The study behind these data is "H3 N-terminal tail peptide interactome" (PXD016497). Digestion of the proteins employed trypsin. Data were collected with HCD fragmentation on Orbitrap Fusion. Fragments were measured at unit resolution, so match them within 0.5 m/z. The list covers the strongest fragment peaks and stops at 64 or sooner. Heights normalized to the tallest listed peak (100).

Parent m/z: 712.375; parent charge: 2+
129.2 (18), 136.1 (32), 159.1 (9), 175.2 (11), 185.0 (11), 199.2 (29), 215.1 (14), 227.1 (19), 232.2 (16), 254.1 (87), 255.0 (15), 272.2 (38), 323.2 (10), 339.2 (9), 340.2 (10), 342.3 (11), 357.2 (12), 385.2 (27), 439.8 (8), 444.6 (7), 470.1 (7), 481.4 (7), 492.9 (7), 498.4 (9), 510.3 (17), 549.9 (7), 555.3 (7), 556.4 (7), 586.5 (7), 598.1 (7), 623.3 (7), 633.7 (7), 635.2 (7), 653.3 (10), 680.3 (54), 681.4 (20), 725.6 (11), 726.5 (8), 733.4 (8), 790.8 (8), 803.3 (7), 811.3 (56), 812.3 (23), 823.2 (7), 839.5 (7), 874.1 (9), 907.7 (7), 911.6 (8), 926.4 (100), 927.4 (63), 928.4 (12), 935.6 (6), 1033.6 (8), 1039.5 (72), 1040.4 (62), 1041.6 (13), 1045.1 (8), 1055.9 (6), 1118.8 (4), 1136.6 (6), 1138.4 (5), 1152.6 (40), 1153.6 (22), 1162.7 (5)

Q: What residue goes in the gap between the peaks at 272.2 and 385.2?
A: Gap: 113.0 | Match: leucine or isoleucine (L/I) | Residue mass: 113.1

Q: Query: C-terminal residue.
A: Arginine [R].

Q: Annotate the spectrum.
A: y1 +R 175.2, y2 +G 232.2, y4 +FM 510.3, y5 +L 623.3, y6 +G 680.3, y7 +M 811.3, y8 +D 926.4, y9 +I 1039.5, y10 +L 1152.6, b2 +GT 159.1, b3 +L 272.2, b4 +L 385.2, b5 +I 498.4, y2-NH3 215.1, b3-H2O 254.1, a4 357.2, a10 1033.6, y6 isotope 681.4, y7 isotope 812.3, y8 isotope 927.4, y10 isotope 1153.6

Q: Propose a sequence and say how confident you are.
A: GTLLIDMGLFMGR - 99%